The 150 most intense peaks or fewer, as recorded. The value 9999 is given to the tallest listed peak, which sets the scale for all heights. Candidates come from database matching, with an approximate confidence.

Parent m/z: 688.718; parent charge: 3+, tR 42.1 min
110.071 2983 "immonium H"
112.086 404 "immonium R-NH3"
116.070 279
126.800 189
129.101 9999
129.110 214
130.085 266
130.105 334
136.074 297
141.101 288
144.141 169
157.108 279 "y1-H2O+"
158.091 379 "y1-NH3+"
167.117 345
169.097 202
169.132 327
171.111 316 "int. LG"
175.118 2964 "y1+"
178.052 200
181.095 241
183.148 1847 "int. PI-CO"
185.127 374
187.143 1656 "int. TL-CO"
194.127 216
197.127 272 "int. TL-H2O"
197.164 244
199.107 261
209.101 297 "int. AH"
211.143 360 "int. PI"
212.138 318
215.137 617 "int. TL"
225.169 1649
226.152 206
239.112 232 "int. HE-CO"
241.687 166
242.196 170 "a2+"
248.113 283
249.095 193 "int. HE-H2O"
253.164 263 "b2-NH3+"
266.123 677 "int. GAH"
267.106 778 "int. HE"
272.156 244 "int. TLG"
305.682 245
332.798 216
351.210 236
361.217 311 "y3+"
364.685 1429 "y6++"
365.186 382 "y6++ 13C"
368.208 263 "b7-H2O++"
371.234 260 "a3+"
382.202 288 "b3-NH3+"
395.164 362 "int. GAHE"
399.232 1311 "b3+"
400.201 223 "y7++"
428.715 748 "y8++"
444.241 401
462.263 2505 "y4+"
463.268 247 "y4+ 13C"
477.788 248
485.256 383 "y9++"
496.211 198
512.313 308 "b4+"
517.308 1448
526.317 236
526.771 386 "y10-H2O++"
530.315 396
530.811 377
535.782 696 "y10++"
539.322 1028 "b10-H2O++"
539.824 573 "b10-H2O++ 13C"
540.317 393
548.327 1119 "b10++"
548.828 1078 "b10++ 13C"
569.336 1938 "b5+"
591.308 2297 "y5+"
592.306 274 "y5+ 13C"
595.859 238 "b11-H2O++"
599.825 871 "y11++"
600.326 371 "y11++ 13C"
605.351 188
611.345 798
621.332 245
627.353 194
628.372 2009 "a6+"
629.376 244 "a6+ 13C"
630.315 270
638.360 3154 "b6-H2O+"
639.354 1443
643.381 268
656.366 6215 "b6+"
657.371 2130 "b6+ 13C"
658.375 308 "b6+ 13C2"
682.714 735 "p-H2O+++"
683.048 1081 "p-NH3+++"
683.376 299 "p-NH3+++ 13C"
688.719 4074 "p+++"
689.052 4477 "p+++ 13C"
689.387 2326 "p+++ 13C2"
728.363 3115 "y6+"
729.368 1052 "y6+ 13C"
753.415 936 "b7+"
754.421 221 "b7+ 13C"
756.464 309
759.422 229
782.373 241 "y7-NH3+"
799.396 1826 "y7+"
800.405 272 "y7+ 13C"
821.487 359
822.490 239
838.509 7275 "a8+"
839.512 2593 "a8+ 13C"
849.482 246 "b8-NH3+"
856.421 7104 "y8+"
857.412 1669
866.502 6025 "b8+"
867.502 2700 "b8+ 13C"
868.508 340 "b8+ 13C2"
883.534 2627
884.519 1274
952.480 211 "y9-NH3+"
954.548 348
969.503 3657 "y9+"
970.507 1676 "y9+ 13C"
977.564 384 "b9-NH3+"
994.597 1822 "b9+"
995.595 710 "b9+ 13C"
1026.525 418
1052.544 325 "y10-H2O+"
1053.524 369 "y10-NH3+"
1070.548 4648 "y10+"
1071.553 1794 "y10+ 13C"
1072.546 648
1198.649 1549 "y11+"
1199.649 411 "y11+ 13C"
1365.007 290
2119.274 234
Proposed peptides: {"RIELGSPIKTLGAHETSVR": "confident"}
PTMs: none | Chemical formula: C89H154N28O28 | Calculated mass: 2063.1487 Da | Protein: Large ribosomal subunit protein bL9 (rplI, Q9X8U5) | Protein positions: 114-132 | Precursor neutral mass: 2063.132 Da | Order not shown by the fragments: R1-E3, S17-V18

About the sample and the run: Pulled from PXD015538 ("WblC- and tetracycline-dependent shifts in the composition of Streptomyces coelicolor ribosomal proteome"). Organism(s): Streptomyces coelicolor A3(2). Enzymatic digestion was performed using trypsin. Spectra from Q Exactive, fragmentation method HCD.